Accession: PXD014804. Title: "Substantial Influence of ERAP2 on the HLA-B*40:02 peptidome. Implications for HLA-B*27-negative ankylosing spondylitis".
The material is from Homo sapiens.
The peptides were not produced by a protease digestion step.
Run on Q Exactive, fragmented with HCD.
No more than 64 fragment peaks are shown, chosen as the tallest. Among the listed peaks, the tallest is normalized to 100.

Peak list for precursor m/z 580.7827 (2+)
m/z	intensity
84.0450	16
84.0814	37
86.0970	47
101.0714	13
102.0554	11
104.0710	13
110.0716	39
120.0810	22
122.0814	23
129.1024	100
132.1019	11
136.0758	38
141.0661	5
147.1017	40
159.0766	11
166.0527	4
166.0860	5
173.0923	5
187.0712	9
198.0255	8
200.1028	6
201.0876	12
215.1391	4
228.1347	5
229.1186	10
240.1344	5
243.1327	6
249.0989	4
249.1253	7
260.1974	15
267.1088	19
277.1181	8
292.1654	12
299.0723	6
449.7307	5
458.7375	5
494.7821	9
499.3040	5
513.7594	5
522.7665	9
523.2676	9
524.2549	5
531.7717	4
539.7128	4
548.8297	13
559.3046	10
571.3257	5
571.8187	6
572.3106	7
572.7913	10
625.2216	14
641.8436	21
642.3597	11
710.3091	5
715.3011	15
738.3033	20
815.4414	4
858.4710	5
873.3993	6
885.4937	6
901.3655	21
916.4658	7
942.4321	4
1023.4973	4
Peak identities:
132.1019	y1
260.1974	y2
1023.4973	y8
267.1088	b2
625.2216	b5
738.3033	b6
901.3655	b7
249.0989	b2-H2O
710.3091	a6
84.0450	immonium E-H2O
84.0814	immonium K-NH3
86.0970	immonium L/I
102.0554	immonium E
110.0716	immonium H
136.0758	immonium Y
Best candidate: HENEDIYKL, probability 0.99
Calculated monoisotopic mass: 1159.5510 Da | Precursor mass error: -0.1 ppm | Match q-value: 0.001